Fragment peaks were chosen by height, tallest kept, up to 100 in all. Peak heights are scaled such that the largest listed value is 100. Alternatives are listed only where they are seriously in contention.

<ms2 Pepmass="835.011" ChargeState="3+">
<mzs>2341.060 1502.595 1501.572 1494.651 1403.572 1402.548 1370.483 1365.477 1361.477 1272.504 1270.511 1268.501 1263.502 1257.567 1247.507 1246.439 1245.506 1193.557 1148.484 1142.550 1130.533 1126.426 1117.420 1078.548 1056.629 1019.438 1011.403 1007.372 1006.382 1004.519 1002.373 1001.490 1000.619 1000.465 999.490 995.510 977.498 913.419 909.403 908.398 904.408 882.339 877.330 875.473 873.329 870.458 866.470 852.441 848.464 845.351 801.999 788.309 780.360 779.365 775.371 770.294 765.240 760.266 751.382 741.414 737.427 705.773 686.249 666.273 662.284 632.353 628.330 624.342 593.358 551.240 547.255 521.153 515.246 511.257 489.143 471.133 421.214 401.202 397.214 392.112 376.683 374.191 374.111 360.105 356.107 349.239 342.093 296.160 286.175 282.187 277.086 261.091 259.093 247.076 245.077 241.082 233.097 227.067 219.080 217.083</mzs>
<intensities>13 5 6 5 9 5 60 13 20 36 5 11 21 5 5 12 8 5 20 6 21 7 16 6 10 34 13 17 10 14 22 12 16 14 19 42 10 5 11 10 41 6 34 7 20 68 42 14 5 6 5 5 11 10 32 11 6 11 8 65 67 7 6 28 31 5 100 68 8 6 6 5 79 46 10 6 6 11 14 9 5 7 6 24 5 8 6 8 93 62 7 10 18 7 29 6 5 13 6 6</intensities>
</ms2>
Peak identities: {"y2": 282.19, "y3": 397.21, "y4": 511.26, "y5": 624.34, "y6": 737.43, "y7": 866.47, "y8": 995.51, "y9": 1142.55, "y10": 1257.57, "b3": 421.21, "b6": 760.27, "b8": 1002.37, "b9": 1117.42, "b10": 1246.44, "b11": 1361.48, "y7-H2O": 848.46, "y8-H2O": 977.50, "y9-CH4SO": 1078.55, "b5-H3PO4": 547.26, "b6-H3PO4": 662.28, "b7-H3PO4": 775.37, "b8-H3PO4": 904.41, "b9-H3PO4": 1019.44, "b10-H3PO4": 1148.48, "b11-H3PO4": 1263.50, "b12-H3PO4++": 705.77, "b13-H3PO4++": 770.29, "internal-DED-H2O": 342.09, "internal-DED": 360.11, "internal-EDM(ox)": 392.11, "internal-EDM(ox)E": 521.15}
Proposed sequence: R(+6)EEGS(ph)DIEDEDM(ox)EELLNDTR(+6) (prob. 99%)
PTMs: a heavy SILAC label on R1, phosphorylation on S5, oxidation on M12 and a heavy SILAC label on R20 | Formula: C82[13C]12H152N27O48PS | Share of listed intensity explained: 39% | Bond coverage: 13 of 19 | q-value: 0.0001 | Organism: Homo sapiens | Precursor neutral mass: 2502.011 Da | Stretches of unproven order: R1-E3, G4-D6, I7-E8, T19-R20

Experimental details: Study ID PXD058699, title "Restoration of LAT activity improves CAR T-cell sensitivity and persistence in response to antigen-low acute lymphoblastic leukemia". Sampled organism(s): Homo sapiens. Protein cleavage by trypsin. The instrument was Q Exactive HF-X. Multiply charged fragments may be listed at their singly charged m/z, since the data were charge-deconvoluted.